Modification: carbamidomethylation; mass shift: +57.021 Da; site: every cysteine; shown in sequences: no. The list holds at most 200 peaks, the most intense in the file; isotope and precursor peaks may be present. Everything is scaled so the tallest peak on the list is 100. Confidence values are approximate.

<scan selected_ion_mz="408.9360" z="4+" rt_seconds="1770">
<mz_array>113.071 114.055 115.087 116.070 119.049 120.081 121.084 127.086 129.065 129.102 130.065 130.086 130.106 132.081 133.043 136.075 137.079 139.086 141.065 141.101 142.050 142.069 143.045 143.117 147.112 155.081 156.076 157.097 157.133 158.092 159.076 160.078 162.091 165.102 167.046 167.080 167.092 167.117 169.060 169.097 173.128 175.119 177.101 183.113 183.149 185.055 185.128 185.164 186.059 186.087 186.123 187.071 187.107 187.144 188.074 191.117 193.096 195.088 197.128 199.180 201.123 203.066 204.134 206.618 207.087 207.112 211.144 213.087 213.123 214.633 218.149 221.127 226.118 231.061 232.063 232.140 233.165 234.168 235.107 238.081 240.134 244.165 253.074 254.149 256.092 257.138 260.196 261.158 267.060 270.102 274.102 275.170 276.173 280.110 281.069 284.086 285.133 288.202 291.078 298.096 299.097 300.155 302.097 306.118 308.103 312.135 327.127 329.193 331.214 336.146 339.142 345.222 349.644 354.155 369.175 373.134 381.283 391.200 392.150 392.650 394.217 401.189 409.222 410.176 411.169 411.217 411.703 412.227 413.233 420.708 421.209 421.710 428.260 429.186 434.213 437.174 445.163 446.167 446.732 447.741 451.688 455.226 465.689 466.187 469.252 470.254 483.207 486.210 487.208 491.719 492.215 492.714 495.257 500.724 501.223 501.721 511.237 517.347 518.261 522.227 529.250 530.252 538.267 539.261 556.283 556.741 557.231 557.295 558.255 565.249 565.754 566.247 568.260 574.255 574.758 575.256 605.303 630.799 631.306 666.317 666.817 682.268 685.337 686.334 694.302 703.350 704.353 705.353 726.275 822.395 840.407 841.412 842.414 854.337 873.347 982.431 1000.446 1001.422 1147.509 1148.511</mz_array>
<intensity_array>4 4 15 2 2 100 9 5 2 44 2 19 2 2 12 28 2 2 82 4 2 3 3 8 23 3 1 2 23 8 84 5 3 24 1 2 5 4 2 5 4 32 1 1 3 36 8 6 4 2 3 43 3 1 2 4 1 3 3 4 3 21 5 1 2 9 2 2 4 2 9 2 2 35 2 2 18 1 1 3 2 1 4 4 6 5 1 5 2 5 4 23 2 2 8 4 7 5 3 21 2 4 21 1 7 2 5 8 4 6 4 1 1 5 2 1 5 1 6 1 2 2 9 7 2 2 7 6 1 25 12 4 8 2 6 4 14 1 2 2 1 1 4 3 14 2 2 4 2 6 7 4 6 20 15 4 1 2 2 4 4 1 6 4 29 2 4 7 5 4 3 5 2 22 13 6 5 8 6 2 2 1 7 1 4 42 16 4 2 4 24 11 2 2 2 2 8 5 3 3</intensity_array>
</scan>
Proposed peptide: ADDALFCHFSGHGAK (confidence 0.99)
Modified residues: only the fixed ones | Elemental formula: C71H101N21O22S | Theoretical neutral mass: 1631.7151 Da | Precursor error: -0.1 ppm | Matched intensity: 64% | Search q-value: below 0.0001 | Protein's organism: Phaeodactylum tricornutum | Neutral mass: 1631.715 Da | Order not fixed by the main ion series: A1-D2
Ions assigned: y1+ (147.112); y2+ (218.149); y3+ (275.170); y4+ (412.227); y4++ (206.618); y5+ (469.252); y6+ (556.283); y7+ (703.350); y8+ (840.407); y8++ (420.708); y9+ (1000.446); y9++ (500.724); y10+ (1147.509); y10++ (574.255); y11++ (630.799); y12++ (666.317); b2+ (187.071); b3+ (302.097); b4+ (373.134); b8++ (465.689); y1-H2O+ (129.102); y1-NH3+ (130.086); y2-NH3+ (201.123); y4-H2O+ (394.217); y6-H2O+ (538.267); y6-NH3+ (539.261); y7-H2O+ (685.337); y8-H2O+ (822.395); y8-H2O++ (411.703); y9-H2O+ (982.431); y9-H2O++ (491.719); y9-NH3++ (492.215); y10-H2O++ (565.249); b2-H2O+ (169.060); b3-H2O+ (284.086); a2+ (159.076); a3+ (274.102); internal GA (129.065); internal AL-CO (157.133); internal GH-CO (167.092); internal AL (185.128); internal GH (195.088); internal DD-CO (203.066); internal FS-CO (207.112); internal DD (231.061); internal LF-CO (233.165); internal FS (235.107); internal HF-CO (257.138); internal LF (261.158); internal CH-CO (270.102); internal FC-CO (280.110); internal HF (285.133); internal CH (298.096); internal DAL (300.155); internal FC (308.103); internal SGHG (339.142); internal HFSG (429.186); internal FCH (445.163); imm F (120.081); imm C(cam) (133.043); imm F 13C (121.084); y1-H2O+ 13C (130.106); a2+ 13C (160.078); b2+ 13C (188.074); internal DD 13C (232.063); internal LF-CO 13C (234.168); y3+ 13C (276.173); internal CH 13C (299.097); y4+ 13C (413.233); y8++ 13C (421.209); y8++ 13C2 (421.710); internal FCH 13C (446.167); b8++ 13C (466.187); y5+ 13C (470.254); y9-NH3++ 13C (492.714); y9++ 13C (501.223); y9++ 13C2 (501.721); y10-H2O++ 13C (565.754); y10++ 13C (574.758); y10++ 13C2 (575.256); y11++ 13C (631.306); y12++ 13C (666.817); y7+ 13C (704.353); y7+ 13C2 (705.353); y8+ 13C (841.412); y8+ 13C2 (842.414); y10+ 13C (1148.511)

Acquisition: Taxonomy: Phaeodactylum tricornutum. Sample details: material: cells. Digestion was done with trypsin. Instrument of acquisition: Q Exactive Plus.